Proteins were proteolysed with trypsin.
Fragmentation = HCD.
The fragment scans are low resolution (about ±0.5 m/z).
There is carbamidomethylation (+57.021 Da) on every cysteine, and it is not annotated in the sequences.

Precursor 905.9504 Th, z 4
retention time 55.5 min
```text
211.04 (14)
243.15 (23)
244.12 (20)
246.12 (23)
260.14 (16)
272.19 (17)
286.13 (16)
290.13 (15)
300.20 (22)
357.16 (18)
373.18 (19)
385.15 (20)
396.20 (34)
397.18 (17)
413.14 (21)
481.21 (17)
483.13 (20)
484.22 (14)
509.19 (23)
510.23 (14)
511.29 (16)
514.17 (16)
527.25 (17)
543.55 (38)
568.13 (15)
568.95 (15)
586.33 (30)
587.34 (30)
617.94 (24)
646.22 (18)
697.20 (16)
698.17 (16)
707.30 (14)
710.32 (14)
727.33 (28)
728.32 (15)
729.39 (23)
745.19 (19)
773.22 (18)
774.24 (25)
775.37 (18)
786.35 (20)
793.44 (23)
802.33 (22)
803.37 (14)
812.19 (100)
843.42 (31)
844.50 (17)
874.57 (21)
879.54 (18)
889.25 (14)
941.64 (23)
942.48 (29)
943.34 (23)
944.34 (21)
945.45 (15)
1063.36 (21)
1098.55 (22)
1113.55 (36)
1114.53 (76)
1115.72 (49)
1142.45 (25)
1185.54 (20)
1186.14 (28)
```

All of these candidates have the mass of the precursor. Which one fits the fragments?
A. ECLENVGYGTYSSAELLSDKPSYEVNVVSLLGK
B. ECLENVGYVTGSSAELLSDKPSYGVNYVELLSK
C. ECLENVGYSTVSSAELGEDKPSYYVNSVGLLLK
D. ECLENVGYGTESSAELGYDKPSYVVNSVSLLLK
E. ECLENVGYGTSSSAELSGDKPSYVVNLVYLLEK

Answer: C
Matched fragment ions of the b and y series: 6 for A, 6 for B, 17 for C, 13 for D and 5 for E.

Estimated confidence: almost certain, 99%
Peak identities: 260.14 -> y2, 272.19 -> y5(2+), 290.13 -> b2, 373.18 -> y3, 543.55 -> y5, 646.22 -> b5, 729.39 -> y7, 745.19 -> b6, 774.24 -> a7, 802.33 -> b7, 803.37 -> b7 13C, 843.42 -> y8, 844.50 -> y8 13C, 941.64 -> y17(2+), 942.48 -> y9, 943.34 -> y9 13C, 1185.54 -> y22(2+)